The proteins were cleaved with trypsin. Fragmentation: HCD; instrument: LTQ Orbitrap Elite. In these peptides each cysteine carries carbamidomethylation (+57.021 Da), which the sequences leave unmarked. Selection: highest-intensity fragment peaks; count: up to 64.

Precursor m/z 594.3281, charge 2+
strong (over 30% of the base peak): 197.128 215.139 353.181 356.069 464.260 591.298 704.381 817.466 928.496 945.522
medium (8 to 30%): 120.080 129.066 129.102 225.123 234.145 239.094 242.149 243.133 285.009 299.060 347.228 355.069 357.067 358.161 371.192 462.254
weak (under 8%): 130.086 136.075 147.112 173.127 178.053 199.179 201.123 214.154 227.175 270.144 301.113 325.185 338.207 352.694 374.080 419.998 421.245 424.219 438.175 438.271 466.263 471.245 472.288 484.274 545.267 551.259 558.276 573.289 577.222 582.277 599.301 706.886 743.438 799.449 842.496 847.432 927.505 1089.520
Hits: {"EIQIIEDLSK": "99%"}
Mods: none
Molecular formula: C52H90N12O19
Share of listed intensity explained: 71%
Cleavages seen: 8 of 9
Precursor neutral mass: 1186.642 Da
Peak annotations: y1-18 at 129.102, y1-17 at 130.086, y1 at 147.112, internal-LS-28 at 173.127, internal-II-28 at 199.179, internal-LS at 201.123, internal-IQ-28 at 214.154, a2 at 215.139, b2-18 at 225.123, internal-II at 227.175, y2 at 234.145, internal-IQ at 242.149, b2 at 243.133, y3 at 347.228, y6(2+) at 352.694, b3-18 at 353.181, internal-IED at 358.161, b3 at 371.192, y4 at 462.254, y8-18(2+) at 464.260, b4-18 at 466.263, internal-IIED at 471.245, b4 at 484.274, y5-18 at 573.289, y5 at 591.298, y6 at 704.381, y7-18 at 799.449, y7 at 817.466, y8-18 at 927.505, y8-17 at 928.496, y8 at 945.522